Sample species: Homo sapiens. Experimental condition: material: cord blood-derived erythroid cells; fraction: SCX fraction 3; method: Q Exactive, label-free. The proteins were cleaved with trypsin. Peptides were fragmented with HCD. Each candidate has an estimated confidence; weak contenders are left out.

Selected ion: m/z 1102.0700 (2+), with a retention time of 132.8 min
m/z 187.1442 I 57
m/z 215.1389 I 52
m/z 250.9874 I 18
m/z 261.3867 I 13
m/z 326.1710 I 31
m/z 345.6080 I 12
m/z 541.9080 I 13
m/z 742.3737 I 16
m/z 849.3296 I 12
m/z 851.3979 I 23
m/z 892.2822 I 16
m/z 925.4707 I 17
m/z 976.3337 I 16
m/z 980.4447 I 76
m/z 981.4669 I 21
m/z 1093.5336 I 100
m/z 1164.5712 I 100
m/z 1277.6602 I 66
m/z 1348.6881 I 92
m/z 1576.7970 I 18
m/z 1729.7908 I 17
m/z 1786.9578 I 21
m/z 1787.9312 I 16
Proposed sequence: TLSN[Deamidated]PLDLALALETTNSLC[Carbamidomethyl]R
Est. probability: 98%
Also possible: none in contention
Formula: C93H159N25O34S; Precursor error: +2.4 ppm; Intensity explained: 79%; Cleavages seen: 10 of 19; From protein: SURP and G-patch domain-containing protein 2 (SUGP2, Q8IX01); Order not shown by the fragments: T1-L2, S3-N4, P5-L6, T14-R20
Peak annotations: 851.3979 = y7, 980.4447 = y8, 1093.5336 = y9, 1164.5712 = y10, 1277.6602 = y11, 1348.6881 = y12, 1576.7970 = y14, 1786.9578 = y16, 215.1389 = b2, 742.3737 = b7, 187.1442 = a2, 326.1710 = internal-N[Deamidated]PL